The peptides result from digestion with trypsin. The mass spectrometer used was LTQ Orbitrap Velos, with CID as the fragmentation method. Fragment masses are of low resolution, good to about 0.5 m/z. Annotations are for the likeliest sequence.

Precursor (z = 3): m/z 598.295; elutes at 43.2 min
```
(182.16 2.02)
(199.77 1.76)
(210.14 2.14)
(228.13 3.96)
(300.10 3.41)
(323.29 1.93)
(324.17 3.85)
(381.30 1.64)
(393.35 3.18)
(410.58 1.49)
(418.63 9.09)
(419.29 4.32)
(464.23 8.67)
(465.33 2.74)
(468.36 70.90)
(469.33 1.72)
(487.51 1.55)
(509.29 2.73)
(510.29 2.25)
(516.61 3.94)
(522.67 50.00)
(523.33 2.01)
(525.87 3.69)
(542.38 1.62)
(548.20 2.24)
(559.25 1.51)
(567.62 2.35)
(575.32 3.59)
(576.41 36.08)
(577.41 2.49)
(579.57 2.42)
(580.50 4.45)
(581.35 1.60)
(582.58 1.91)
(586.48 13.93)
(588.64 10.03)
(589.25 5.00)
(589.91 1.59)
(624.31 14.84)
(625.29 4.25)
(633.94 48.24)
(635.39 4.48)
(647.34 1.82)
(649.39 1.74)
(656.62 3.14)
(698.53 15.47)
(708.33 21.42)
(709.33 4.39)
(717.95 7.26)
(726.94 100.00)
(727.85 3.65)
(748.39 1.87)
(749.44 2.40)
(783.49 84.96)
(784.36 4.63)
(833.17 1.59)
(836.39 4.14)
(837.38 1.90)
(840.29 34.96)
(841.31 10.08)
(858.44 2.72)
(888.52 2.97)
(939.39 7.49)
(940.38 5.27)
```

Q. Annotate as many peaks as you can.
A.
y(13)^2	726.94
y(14)^2	783.49
y(8)^2	468.36
y(14)^3	522.67
y(11)^2	633.94
y(10)^2	576.41
y(6)	708.33
y(12)^2	698.53
b(6)-H2O	624.31
y(7)^2	418.63
y(4)	464.23
y(6) 13C	709.33
y(7)	836.39
b(2)	228.13
b(3)-NH3	324.17
y(9)^2	525.87
y(5)-H2O	575.32
y(3)	393.35
y(4) 13C	465.33
b(5)-H2O	509.29
b(8)	858.44
b(2)-H2O	210.14
y(7) 13C	837.38

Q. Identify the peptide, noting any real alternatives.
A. QVLGEDTDVKDEAAFR
Confidence: 99%
Next best: -

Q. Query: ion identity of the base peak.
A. Ion y(13)^2 is the peak at m/z 726.94: the last 13 residues (GEDTDVKDEAAFR), charge 2+.

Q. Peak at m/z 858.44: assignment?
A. m/z 858.44 is labelled b(8), which refers to the first 8 residues (QVLGEDTD), charge 1+.